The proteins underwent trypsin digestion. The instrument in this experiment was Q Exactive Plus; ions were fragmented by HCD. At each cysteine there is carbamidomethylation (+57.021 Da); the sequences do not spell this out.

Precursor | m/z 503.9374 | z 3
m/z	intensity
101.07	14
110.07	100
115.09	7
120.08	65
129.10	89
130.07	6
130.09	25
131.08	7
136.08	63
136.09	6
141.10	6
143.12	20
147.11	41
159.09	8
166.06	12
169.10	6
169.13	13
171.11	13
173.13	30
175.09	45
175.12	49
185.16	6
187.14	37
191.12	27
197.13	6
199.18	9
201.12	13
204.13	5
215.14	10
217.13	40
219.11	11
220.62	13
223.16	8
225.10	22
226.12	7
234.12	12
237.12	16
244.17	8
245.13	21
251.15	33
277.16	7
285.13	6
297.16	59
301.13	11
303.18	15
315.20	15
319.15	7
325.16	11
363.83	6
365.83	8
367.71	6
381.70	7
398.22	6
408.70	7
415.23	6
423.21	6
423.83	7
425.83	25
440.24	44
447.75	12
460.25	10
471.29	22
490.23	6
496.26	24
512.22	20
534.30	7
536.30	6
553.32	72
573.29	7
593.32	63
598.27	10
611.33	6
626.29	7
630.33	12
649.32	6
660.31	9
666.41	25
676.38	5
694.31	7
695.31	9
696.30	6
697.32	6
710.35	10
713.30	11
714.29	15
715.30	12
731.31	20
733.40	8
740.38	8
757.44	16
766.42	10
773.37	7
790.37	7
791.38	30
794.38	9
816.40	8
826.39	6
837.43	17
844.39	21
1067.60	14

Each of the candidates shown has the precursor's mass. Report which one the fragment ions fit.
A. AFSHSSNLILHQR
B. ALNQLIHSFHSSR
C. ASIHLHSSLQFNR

It's A: AFSHSSNLILHQR. The number of matched b and y ions is 12 for A, 1 for B and 2 for C.

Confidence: confident
Assigned peaks: 175.12 y1; 303.18 y2; 440.24 y3; 220.62 y3(2+); 553.32 y4; 277.16 y4(2+); 666.41 y5; 1067.60 y9; 534.30 y9(2+); 219.11 b2; 731.31 b7; 844.39 b8; 423.21 y3-NH3; 536.30 y4-NH3; 512.22 b5-H2O; 713.30 b7-H2O; 714.29 b7-NH3; 826.39 b8-H2O; 191.12 a2; 816.40 a8; 101.07 immonium Q; 110.07 immonium H; 120.08 immonium F